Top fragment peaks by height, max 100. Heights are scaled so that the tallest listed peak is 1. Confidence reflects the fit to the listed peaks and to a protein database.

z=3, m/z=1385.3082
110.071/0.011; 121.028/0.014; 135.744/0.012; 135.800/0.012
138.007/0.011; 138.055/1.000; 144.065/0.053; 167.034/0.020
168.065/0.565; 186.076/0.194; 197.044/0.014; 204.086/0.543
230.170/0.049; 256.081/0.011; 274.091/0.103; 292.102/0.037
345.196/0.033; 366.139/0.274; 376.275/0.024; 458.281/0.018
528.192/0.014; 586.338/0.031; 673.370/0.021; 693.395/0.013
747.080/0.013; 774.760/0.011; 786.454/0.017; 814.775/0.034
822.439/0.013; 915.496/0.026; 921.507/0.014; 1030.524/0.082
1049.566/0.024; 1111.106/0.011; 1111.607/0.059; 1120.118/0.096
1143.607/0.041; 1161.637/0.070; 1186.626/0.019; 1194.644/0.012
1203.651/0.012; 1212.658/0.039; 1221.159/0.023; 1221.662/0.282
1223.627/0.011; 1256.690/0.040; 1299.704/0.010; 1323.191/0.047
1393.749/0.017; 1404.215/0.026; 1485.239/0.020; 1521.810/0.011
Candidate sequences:
1. (tmt)-DLQSLEDILHQVEN(HexNAc4Hex5NeuAc1)K(tmt) selected as M+1, probability 90%
Modifications: a TMT 6/10/11-plex tag on the N-terminus, an N-glycan of composition HexNAc4Hex5NeuAc1 on N14 and a TMT 6/10/11-plex tag on K15; Explained intensity: 90%; Backbone bonds with an ion: 12 of 14; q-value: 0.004; From protein: Fibrinogen gamma chain (FGG, P02679); Protein's organism: Homo sapiens; Observed mass: 4152.903 Da (M+1 peak)
Fragment ions: 110.071 imm H; 138.055 oxonium HexNAc fragment; 144.065 oxonium HexNAc fragment; 168.065 oxonium HexNAc-2H2O; 186.076 oxonium HexNAc-H2O; 204.086 oxonium HexNAc; 230.170 intact tag; 274.091 oxonium NeuAc-H2O; 292.102 oxonium NeuAc; 345.196 b1; 366.139 oxonium HexHexNAc; 376.275 y1; 458.281 b2; 528.192 oxonium Hex2HexNAc; 586.338 b3; 673.370 b4; 747.080 Y0³⁺; 786.454 b5; 814.775 Y1³⁺; 915.496 b6; 1030.524 b7; 1120.118 Y0²⁺; 1143.607 b8; 1221.662 Y1²⁺; 1256.690 b9; 1323.191 Y2²⁺; 1393.749 b10; 1404.215 Y3²⁺; 1485.239 Y4²⁺; 1521.810 b11

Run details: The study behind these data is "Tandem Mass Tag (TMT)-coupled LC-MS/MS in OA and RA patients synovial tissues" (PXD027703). organism=Homo sapiens. Conditions of this sample: run type: fraction series; material: synovial tissue; mixed groups: rheumatoid arthritis pools and osteoarthritis pools; extract: high pH reversed-phase peptide fraction. Digested with trypsin. Spectra were recorded on Q Exactive using HCD fragmentation.